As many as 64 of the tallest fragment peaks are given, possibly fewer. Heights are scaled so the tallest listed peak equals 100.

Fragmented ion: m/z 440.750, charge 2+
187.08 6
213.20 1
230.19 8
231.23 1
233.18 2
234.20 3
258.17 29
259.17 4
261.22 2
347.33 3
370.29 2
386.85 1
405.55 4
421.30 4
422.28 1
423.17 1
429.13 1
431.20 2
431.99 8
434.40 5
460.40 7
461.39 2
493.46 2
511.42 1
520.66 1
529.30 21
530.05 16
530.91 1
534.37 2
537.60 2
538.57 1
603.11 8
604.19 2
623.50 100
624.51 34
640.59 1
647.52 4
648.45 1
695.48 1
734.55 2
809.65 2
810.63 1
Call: AWYILSK
Posterior probability: 99%
Molecular formula: C44H65N9O10 | Monoisotopic mass: 879.4854 Da | Intensity explained: 70% | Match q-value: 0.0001
Explained peaks: y5 (623.50) | y5 isotope (624.51) | b2 (258.17) | a2 (230.19) | prec-H2O++ (431.99) | y4 (460.40) | b3 (421.30) | y6++ (405.55) | b5 (647.52) | y3 (347.33) | y2 (234.20) | b4 (534.37) | y4 isotope (461.39) | b3 isotope (422.28) | b5 isotope (648.45)

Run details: The biological source of the sample is Selaginella moellendorffii. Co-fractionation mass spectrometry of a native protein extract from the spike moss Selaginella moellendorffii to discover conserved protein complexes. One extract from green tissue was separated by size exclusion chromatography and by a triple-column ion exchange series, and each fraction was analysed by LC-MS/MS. Experimental condition: run type: fraction series; material: green tissue; extract: native protein extract, size exclusion chromatography; fraction: SEC fraction 26. Digestion enzyme: trypsin. Instrument for these spectra: Orbitrap Fusion Lumos. Low-resolution MS/MS; allow 0.5 m/z on fragment masses.